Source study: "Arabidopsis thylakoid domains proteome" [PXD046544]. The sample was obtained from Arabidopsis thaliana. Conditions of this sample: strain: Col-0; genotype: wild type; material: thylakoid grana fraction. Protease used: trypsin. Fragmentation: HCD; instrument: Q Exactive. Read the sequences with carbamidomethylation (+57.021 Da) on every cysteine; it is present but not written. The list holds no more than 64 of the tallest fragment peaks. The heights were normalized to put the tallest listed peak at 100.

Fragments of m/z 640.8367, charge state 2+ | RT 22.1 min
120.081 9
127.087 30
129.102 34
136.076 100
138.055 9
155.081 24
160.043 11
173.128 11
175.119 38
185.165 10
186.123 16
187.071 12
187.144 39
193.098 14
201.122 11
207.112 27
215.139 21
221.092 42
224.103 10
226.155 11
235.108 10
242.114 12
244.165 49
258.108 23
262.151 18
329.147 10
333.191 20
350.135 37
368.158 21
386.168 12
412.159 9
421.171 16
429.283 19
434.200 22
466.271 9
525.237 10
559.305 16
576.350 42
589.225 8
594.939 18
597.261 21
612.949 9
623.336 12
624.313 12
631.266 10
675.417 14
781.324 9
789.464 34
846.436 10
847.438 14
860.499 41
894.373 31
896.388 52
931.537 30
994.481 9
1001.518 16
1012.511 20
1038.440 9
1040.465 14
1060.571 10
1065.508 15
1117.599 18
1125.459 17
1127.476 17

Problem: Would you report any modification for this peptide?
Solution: Negative.

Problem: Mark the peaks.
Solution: y2 (244.165), y4 (429.283), y5 (576.350), y6 (675.417), y7 (789.464), y8 (860.499), y9 (931.537), y9^2 (466.271), y10 (1060.571), y11 (1117.599), y11^2 (559.305), b2 (221.092), b3 (350.135), b4 (421.171), y1-18 (129.102), y2-18 (226.155), b6-17 (589.225), a2 (193.098), internal GEA (258.108), internal GEAA (329.147), internal FGK (333.191), internal EAAN (386.168), imm. F (120.081), imm. Y (136.076)

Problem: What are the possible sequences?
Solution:
  YGEAANVFGKPK, probability 99%

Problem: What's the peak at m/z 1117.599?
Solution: The annotation at m/z 1117.599 is y11, which stands for the last 11 residues (GEAANVFGKPK), charge 1+.

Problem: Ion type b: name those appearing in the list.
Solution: b2, b3 and b4.

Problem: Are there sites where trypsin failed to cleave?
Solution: None were missed.

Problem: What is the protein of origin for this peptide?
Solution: Oxygen-evolving enhancer protein 2-1, chloroplastic (PSBP1, Q42029), residues 79 to 90 (other genes whose proteins hold it: 1).